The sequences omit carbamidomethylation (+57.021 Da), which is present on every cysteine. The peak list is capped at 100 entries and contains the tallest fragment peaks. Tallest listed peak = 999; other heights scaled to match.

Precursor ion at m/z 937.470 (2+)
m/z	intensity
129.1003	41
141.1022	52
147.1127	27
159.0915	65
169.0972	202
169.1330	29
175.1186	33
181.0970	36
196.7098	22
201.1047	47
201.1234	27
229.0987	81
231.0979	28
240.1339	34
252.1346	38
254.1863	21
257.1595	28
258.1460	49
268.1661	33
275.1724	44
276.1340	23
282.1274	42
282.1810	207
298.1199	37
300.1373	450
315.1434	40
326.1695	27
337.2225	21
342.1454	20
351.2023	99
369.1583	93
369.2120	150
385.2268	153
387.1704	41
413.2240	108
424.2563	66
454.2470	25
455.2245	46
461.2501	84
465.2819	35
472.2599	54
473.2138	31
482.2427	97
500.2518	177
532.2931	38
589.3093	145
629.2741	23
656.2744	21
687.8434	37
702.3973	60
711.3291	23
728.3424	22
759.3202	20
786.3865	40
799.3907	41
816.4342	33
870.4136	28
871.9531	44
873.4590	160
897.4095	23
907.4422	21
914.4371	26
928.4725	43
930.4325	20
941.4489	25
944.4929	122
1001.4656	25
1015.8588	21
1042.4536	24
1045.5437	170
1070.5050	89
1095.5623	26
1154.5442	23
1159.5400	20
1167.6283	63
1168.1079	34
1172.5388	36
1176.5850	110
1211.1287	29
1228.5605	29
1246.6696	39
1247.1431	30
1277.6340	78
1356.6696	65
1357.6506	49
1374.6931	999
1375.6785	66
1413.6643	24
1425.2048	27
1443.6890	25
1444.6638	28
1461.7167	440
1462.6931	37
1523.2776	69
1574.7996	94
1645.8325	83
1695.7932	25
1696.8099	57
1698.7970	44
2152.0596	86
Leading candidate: MPALSPTMTAGNIGAWQK
Assignment confidence: 0.99
PTMs: none
Calculated monoisotopic mass: 1872.9226 Da
Intensity explained: 72%
Species: Sordaria macrospora
Measured neutral mass: 1872.925 Da
Stretches of unproven order: none
Fragment assignments:
- PA-CO internal, 141.10
- y1, 147.11
- imm W, 159.09
- PA internal, 169.10
- a2, 201.10
- LS internal, 201.12
- b2, 229.10
- y2-H2O, 257.16
- y2-NH3, 258.15
- y2, 275.17
- b3-H2O, 282.13
- PAL internal, 282.18
- b3, 300.14
- WQ internal, 315.14
- PALS internal, 369.21
- a4, 385.23
- b4, 413.22
- y3, 461.25
- a5, 472.26
- b5-H2O, 482.24
- b5, 500.25
- y4, 532.29
- y5, 589.31
- y13^2+, 687.84
- y6, 702.40
- y7, 816.43
- y17^2+, 871.95
- y8, 873.46
- precursor-H2O^2+, 928.47
- b9, 930.43
- y9, 944.49
- b10, 1001.47
- y10, 1045.54
- b12-H2O, 1154.54
- y11-NH3, 1159.54
- b12, 1172.54
- y11, 1176.59
- y12, 1277.63
- y13-H2O, 1356.67
- y13-NH3, 1357.65
- y13, 1374.69
- b15, 1413.66
- y14-H2O, 1443.69
- y14-NH3, 1444.66
- y14, 1461.72
- y15, 1574.80
- y16, 1645.83

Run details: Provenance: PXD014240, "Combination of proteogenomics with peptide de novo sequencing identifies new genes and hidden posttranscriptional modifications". The material is from Sordaria macrospora. Conditions of this sample: strain: R19027 (wild type); genotype: wild type; genome: PRJNA391581; material: mycelium; time: 7 days; medium: BMM liquid medium; method: trypsin digestion, pH 8. Cleaved with trypsin.